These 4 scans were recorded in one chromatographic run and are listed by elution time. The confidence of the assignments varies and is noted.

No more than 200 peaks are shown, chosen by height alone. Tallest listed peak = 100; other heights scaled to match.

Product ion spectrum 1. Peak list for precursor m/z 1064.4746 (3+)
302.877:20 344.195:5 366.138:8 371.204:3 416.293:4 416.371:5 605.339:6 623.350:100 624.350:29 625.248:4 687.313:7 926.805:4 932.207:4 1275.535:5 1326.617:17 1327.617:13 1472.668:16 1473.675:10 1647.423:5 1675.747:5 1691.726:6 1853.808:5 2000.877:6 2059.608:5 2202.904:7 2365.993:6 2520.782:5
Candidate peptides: no peptide assigned

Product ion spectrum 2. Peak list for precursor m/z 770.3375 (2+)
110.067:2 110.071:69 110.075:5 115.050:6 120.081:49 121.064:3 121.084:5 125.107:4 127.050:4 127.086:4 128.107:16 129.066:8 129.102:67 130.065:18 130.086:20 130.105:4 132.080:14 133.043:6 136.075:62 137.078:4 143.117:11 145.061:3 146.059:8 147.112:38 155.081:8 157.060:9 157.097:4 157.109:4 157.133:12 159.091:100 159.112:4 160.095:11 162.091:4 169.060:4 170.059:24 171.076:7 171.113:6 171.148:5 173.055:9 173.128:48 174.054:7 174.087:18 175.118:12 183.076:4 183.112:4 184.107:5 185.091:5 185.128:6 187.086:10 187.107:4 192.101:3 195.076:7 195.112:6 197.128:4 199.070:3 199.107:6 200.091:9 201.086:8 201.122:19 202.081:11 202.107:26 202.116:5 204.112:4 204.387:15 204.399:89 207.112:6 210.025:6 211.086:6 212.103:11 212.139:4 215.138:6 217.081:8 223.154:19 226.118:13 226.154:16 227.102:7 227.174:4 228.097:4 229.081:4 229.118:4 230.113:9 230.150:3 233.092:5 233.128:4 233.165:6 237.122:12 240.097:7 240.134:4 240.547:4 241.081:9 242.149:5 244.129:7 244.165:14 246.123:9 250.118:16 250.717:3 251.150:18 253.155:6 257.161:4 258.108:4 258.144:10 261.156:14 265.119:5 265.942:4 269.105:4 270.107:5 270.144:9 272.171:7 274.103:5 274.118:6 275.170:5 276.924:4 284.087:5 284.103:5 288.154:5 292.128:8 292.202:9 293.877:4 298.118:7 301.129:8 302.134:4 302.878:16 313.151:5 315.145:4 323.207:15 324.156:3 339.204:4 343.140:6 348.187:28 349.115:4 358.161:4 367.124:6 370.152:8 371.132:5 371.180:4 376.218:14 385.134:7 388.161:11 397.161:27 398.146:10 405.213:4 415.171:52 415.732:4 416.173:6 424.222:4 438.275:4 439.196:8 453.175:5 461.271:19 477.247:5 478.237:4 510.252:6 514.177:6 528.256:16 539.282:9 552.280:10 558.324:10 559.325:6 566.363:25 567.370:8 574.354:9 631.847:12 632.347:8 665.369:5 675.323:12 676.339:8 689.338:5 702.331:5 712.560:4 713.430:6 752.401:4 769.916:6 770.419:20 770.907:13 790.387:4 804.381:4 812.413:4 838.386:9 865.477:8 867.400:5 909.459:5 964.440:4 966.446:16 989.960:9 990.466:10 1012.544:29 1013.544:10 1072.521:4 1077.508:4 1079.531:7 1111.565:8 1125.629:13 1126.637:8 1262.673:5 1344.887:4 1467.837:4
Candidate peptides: unidentified

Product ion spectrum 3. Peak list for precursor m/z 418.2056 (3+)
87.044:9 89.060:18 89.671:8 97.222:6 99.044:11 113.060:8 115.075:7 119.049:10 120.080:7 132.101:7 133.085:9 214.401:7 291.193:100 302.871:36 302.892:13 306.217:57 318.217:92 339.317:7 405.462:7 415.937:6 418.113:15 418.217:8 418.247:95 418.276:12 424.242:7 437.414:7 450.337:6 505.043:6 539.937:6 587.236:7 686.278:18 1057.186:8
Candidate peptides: unknown

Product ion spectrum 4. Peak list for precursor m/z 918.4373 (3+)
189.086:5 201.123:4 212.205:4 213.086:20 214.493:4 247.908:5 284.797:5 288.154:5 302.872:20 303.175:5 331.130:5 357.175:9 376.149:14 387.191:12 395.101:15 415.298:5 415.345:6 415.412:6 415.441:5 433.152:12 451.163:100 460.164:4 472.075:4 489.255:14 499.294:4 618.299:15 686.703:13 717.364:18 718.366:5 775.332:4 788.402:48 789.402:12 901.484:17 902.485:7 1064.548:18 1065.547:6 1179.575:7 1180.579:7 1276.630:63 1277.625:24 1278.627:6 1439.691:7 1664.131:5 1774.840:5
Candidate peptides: unassigned

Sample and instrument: Organism: Mus musculus. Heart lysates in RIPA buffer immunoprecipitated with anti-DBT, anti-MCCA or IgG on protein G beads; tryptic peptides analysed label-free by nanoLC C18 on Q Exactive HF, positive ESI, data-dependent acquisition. The sample: treatment: anti-MCCA antibody pull-down. The proteins had been digested by trypsin. The experiment used HCD for fragmentation.